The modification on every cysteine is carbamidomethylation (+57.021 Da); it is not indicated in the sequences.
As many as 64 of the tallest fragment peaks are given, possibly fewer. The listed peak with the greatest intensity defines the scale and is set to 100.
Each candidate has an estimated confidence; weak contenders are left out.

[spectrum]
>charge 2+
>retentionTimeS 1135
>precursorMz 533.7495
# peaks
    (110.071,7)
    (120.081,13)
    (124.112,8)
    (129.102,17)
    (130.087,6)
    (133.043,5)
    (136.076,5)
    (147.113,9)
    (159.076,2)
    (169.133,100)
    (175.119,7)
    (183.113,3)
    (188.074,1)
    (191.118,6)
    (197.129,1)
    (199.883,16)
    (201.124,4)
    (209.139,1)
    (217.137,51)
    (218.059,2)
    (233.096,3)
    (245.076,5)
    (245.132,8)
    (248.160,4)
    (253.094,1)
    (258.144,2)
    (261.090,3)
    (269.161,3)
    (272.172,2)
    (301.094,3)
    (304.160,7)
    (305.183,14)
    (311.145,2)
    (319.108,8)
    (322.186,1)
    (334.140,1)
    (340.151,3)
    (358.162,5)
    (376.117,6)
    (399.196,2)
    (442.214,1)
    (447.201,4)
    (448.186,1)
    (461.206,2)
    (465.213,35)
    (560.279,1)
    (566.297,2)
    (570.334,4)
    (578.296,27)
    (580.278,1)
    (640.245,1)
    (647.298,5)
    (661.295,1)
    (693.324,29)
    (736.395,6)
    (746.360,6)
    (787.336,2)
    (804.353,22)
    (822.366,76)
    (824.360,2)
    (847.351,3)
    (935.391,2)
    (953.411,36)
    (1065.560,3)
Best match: LMEDICGTK
Posterior probability: 0.99
Competing matches: none
Calculated monoisotopic mass: 1065.4835 Da
Error: +0.9 ppm
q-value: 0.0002
Protein match: Atlastin (550886, A0A7M7LPU2)
Residues: 443-451
Stretches of unproven order: none
Fragment ions: y1 (147.11); y2 (248.16); y3 (305.18); y4 (465.21); y5 (578.30); y6 (693.32); y7 (822.37); y8 (953.41); b2 (245.13); y1-H2O (129.10); y1-NH3 (130.09); y4-H2O (447.20); y4-NH3 (448.19); y7-H2O (804.35); y8-H2O (935.39); a2 (217.14); internal GT (159.08); internal CG (218.06); internal ME-CO (233.10); internal ED (245.08); internal ME (261.09); internal CGT (319.11); internal EDI-H2O (340.15); internal EDI (358.16); internal MED (376.12); imm C(cam) (133.04)

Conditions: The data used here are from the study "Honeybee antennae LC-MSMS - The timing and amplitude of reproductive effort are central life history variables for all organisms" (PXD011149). Species sampled: Apis mellifera. The sample was digested using trypsin. What were the spectra measured on? Q Exactive.